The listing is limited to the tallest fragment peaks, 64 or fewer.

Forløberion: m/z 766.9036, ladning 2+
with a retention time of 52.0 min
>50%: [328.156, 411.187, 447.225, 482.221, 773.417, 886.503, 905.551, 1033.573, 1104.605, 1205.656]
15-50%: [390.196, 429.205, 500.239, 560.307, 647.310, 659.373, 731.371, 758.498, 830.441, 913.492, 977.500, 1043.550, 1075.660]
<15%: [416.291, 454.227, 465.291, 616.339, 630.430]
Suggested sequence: [+27.9949]-DLATAFLNVLGNEK [high]
Mods: formylation on the N-terminus
Monoisotopic mass: 1531.7882 Da
Intensity explained: 76%
Backbone bonds with an ion: 9 of 13
Neutral mass: 1531.793 Da
Order not fixed by the main ion series: D1-A3, N12-K14
Interpreted peaks: 328.156 = b3, 390.196 = y3, 411.187 = b4-H2O, 429.205 = b4, 447.225 = y4, 482.221 = b5-H2O, 500.239 = b5, 560.307 = y5, 647.310 = b6, 659.373 = y6, 773.417 = y7, 886.503 = y8, 1033.573 = y9, 1104.605 = y10, 1205.656 = y11

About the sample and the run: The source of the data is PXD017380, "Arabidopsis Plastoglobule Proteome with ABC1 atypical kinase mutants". organism=Arabidopsis thaliana. Sample details: strain: Col-0; time: 2.5 weeks growth; medium: soil, 16 hour photoperiod. Proteolysis: trypsin. The measurements were made on Q Exactive.